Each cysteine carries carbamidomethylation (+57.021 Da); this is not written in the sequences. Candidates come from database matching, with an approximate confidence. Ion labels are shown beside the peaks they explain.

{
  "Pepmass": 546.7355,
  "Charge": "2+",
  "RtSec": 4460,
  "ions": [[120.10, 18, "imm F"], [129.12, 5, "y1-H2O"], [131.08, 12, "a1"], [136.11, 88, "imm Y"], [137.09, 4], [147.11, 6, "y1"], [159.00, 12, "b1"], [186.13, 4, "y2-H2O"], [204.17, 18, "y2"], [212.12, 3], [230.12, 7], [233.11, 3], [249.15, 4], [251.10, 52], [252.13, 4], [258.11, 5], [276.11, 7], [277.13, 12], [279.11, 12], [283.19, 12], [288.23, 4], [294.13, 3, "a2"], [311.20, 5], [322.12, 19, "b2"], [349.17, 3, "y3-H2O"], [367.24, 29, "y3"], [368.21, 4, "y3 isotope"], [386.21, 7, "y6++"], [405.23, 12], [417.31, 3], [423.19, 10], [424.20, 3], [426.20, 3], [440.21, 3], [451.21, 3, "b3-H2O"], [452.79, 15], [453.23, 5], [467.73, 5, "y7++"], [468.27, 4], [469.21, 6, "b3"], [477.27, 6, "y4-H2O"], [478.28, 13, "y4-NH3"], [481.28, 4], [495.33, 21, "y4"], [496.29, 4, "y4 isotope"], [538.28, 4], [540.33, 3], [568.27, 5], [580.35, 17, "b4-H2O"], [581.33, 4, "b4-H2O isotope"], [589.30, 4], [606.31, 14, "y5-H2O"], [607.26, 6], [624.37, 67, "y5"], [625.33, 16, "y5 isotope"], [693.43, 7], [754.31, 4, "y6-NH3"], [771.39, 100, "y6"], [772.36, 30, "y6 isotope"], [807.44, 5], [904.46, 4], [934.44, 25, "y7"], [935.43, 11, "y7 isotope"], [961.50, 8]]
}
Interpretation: [+43.0058]-DYFEQYGK
P(correct): 0.85
Elemental formula: C50H65N11O17
Precursor error: +0.4 ppm
Bonds covered: 7 of 7
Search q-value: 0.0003
Precursor neutral mass: 1091.456 Da
Stretches of unproven order: none

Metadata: Material from Homo sapiens was analysed. The sample was digested using trypsin. Instrument: Orbitrap Fusion Lumos, HCD. Fragment masses are of low resolution, good to about 0.5 m/z.